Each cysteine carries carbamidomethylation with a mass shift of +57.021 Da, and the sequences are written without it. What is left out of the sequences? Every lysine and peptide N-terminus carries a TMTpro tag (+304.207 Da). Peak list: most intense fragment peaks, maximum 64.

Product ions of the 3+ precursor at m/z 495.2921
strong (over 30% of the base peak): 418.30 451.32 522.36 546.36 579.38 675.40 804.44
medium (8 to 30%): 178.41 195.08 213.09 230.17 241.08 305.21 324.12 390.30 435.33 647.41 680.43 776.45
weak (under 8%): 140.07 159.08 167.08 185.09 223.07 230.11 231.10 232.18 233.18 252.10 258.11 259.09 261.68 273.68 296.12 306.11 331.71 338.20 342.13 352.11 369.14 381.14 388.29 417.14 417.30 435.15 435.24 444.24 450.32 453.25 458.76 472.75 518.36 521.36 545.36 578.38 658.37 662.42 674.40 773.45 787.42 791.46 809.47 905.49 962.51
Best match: LQEETGAK
Assignment confidence: confident
Close rivals: none in contention
Modified residues: only the fixed ones
Elemental formula: C52[13C]14H112N12[15N]4O21
Theoretical neutral mass: 1482.8539 Da
Mass error: +0.4 ppm
Intensity explained: 81%
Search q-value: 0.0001
Observed mass: 1482.854 Da
Stretches of unproven order: none
Peak labels: b1 = 418.30, y1 = 451.32, b2 = 546.36, b3 = 675.40, y3 = 579.38, y2 = 522.36, b4 = 804.44, y4 = 680.43, int. EE-H2O = 241.08, tag ion = 305.21, a1 = 390.30, a3 = 647.41, int. ET-H2O = 213.09, a4 = 776.45, b3-NH3 = 658.37, int. EE = 259.09, a2 = 518.36, int. TG = 159.08, y2 2+ = 261.68, int. ET = 231.10, y5-H2O = 791.46, b6 = 962.51, y5 = 809.47, int. QE = 258.11, y4-H2O = 662.42, b5 = 905.49, int. TGA = 230.11, b4-NH3 = 787.42, y4-H2O 2+ = 331.71

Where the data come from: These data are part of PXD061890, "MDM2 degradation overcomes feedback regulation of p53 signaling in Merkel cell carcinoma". Organism(s): Homo sapiens. Cleaved with trypsin. Mass spectrometer Orbitrap Fusion Lumos, fragmentation HCD.